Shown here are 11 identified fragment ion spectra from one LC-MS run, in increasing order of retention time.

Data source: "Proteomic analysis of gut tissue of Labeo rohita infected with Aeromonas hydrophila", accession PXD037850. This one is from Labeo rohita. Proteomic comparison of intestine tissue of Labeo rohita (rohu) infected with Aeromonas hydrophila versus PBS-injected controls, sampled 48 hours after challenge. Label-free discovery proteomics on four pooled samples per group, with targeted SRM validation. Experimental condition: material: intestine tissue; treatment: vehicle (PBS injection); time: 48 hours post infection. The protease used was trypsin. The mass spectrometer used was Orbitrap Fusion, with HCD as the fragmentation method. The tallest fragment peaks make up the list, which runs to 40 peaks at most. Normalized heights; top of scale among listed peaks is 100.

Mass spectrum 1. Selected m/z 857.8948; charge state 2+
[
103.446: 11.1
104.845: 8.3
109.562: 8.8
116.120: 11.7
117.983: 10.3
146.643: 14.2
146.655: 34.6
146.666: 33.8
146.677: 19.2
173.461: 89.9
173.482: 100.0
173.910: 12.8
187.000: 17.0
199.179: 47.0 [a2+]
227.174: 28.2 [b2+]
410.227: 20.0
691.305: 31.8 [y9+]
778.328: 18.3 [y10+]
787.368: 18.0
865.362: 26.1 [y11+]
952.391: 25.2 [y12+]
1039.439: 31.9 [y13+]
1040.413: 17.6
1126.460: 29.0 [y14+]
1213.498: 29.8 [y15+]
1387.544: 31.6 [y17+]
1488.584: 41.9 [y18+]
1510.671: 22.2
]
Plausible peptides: {"IITSSSSSSSSSGGGGGSGR": "90%"}
Elemental formula: C64H111N23O32 | Error: -0.9 ppm | Neutral mass: 1713.775 Da

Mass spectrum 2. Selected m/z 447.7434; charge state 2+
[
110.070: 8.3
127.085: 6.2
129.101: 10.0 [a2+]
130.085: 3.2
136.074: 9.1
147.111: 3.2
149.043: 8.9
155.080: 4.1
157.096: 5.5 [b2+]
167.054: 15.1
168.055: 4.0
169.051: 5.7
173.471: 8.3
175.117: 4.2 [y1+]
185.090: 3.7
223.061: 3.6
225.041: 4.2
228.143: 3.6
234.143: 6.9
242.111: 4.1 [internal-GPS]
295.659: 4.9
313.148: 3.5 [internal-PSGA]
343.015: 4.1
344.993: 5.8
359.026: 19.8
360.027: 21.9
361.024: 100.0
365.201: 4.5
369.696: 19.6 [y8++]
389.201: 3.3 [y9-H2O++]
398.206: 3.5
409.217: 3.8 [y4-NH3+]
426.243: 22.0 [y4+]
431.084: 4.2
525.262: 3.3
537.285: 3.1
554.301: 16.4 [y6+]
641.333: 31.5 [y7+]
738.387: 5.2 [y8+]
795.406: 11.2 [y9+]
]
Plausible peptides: {"VGPSGAPGPR": "99%"}
Elemental formula: C38H63N13O12 | Error: +0.4 ppm | Neutral mass: 893.472 Da

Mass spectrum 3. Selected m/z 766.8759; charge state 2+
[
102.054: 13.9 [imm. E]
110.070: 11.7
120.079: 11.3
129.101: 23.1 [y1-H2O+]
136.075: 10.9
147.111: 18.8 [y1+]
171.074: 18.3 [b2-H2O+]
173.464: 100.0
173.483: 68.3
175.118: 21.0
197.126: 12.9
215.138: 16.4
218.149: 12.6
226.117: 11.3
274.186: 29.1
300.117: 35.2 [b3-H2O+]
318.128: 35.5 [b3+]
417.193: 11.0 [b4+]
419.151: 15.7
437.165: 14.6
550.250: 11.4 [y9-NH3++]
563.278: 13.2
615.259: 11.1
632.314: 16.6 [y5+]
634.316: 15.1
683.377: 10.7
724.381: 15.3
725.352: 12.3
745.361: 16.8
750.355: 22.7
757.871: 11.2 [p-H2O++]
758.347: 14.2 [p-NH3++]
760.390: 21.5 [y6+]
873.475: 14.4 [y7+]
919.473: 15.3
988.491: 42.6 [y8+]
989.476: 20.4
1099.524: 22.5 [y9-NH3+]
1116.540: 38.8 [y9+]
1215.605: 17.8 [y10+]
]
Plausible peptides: {"TSEVQDLQEEVQK": "99%"}
Elemental formula: C63H105N17O27 | Error: +0.4 ppm | Neutral mass: 1531.737 Da

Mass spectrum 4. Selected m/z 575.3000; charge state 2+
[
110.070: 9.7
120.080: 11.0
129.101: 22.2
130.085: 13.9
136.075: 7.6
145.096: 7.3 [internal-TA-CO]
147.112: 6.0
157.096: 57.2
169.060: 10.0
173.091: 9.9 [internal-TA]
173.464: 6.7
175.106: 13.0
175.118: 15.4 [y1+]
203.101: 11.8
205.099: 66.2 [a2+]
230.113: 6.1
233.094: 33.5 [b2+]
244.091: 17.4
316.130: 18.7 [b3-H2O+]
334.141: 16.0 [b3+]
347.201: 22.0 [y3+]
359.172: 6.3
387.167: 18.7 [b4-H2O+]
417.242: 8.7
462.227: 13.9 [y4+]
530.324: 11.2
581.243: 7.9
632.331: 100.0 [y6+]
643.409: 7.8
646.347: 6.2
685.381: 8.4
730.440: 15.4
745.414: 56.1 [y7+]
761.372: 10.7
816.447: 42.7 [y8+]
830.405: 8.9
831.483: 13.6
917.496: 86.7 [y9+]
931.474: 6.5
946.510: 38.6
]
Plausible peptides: {"TMTALGIDTAR": "99%"}
Elemental formula: C47H84N14O17S | Error: -0.4 ppm | Neutral mass: 1148.585 Da

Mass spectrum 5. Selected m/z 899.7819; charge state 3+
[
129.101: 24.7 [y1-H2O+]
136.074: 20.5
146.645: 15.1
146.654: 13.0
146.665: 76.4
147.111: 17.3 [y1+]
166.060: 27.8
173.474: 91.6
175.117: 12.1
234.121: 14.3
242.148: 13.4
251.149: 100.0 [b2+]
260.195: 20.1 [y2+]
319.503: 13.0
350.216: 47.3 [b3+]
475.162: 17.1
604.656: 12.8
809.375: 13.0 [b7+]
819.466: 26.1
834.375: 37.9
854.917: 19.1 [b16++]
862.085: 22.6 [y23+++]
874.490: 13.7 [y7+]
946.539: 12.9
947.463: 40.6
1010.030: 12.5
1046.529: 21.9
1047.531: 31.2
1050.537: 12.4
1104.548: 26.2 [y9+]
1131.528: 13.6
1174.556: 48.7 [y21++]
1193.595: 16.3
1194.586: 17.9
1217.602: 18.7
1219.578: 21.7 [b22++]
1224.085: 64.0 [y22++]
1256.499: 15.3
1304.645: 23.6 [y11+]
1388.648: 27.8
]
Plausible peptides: {"IHVSDQELQSANASIDDSRLEELK": "90%"}
Elemental formula: C112H185N33O44 | Error: -0.5 ppm | Neutral mass: 2696.324 Da

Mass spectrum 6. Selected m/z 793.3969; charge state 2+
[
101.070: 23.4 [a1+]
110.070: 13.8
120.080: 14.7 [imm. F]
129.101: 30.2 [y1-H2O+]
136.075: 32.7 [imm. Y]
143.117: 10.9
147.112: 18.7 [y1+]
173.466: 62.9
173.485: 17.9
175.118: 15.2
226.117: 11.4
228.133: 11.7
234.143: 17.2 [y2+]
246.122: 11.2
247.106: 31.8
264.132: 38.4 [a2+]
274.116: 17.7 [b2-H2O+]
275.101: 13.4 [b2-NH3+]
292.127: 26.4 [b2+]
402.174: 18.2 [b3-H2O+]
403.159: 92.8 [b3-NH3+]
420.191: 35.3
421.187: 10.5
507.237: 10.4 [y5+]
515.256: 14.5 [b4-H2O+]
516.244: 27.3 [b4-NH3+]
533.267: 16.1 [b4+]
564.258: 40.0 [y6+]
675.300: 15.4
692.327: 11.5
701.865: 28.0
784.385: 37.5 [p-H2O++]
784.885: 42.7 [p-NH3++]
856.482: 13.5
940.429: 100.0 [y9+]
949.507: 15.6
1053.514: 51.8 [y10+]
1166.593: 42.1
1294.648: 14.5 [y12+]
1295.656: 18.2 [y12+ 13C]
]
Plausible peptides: {"QYQLLFTQGSGESK": "99%"}
Elemental formula: C70H108N18O24 | Error: +0.5 ppm | Neutral mass: 1584.779 Da

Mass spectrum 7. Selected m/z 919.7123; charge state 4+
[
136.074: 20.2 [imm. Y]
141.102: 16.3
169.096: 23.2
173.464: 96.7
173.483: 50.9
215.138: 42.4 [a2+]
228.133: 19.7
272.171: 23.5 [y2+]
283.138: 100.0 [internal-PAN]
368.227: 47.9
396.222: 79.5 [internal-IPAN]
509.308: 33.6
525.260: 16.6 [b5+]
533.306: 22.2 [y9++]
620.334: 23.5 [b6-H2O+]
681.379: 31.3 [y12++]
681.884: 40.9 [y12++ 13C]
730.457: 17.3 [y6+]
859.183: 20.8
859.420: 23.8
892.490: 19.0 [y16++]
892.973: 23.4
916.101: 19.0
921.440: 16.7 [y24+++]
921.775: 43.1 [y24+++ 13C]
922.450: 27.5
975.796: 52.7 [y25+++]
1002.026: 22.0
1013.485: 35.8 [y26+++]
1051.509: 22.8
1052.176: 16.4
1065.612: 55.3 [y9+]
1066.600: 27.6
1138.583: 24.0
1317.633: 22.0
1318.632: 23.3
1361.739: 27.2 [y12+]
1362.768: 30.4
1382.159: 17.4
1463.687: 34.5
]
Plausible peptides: {"EIPANIIYEDDQC(cam)IAFHDVAPQAPTHFLVVPR": "90%"}
Elemental formula: C167H251N43O49S | Error: +0.3 ppm | Neutral mass: 3674.820 Da

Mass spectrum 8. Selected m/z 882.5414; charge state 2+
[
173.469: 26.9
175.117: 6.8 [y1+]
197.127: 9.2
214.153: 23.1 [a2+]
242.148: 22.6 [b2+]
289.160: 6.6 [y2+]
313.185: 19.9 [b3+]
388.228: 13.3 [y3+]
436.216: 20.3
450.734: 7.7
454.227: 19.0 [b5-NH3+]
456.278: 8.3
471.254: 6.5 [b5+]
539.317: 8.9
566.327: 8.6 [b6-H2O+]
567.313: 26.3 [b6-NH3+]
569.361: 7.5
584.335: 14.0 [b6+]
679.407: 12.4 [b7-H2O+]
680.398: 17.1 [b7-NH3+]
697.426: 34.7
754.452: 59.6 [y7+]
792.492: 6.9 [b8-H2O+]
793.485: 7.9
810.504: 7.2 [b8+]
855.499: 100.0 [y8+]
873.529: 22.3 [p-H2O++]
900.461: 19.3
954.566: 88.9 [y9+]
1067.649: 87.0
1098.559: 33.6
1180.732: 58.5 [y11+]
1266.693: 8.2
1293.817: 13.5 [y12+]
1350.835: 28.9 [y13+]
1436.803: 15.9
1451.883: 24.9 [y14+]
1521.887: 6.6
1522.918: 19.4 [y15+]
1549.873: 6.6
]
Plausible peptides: {"QLATGLLLVTGPLVVNR": "95%"}
Elemental formula: C80H142N22O22 | Error: +0.8 ppm | Neutral mass: 1763.068 Da

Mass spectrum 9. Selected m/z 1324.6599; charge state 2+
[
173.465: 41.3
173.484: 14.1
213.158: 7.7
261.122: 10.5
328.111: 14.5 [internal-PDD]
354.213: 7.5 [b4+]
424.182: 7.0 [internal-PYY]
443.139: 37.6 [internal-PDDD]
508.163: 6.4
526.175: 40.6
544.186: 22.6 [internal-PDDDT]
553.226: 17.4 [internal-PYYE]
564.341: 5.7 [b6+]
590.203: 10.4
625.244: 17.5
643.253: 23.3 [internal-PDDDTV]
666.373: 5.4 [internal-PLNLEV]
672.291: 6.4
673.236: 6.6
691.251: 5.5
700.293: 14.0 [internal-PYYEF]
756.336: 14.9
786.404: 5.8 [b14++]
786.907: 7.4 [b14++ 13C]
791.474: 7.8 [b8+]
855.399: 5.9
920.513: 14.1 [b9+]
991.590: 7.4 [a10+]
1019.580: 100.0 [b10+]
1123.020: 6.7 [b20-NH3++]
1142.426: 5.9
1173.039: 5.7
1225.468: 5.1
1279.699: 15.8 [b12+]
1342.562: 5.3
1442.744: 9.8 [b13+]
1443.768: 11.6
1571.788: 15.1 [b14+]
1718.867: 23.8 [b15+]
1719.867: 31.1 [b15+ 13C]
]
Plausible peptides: {"KGPAPLNLEVPYYEFPDDDTVIVG": "90%"}
Elemental formula: C123H182N26O39 | Error: -0.2 ppm | Neutral mass: 2647.305 Da

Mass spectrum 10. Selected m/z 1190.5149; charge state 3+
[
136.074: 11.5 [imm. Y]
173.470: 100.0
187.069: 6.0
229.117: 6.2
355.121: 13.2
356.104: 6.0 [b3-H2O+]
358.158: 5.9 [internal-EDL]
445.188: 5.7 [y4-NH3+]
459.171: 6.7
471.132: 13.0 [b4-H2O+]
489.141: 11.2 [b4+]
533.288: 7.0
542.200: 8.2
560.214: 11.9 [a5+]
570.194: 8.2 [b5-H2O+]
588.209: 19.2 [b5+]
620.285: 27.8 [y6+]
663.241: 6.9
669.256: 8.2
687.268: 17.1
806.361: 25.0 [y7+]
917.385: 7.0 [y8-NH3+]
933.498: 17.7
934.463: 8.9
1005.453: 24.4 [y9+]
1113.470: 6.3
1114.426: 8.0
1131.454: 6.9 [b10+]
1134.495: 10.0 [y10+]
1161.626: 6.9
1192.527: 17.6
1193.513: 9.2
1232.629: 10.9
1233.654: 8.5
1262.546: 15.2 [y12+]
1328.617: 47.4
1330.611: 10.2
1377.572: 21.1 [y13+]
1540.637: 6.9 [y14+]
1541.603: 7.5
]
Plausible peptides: {"EEDDVVSEDLVEQDAQDLYDAGEAQWGTDEAK": "90%"}
Elemental formula: C149H221N37O65 | Error: +2.9 ppm | Neutral mass: 3568.523 Da

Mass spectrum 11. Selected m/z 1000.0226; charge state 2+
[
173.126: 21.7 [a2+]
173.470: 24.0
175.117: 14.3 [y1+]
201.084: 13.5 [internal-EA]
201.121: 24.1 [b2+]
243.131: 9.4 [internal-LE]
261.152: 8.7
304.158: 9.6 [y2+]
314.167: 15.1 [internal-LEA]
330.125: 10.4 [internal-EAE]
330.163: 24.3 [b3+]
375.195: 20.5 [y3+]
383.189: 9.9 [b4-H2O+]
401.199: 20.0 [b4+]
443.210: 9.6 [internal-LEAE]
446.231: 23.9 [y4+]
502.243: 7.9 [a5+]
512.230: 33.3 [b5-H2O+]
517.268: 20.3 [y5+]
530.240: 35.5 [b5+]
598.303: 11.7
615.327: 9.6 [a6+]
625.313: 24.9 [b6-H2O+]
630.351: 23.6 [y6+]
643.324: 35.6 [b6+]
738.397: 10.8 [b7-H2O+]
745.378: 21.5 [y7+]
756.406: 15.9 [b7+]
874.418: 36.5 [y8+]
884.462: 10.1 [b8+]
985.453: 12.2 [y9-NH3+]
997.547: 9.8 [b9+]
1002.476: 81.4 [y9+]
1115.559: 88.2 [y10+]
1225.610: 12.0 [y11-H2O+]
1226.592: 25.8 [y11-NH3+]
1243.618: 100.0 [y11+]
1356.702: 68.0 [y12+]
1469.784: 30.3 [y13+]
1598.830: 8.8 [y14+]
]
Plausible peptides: {"SLEAELLQLQEDLAAAER": "99%"}
Elemental formula: C85H143N23O32 | Error: +1.8 ppm | Neutral mass: 1998.031 Da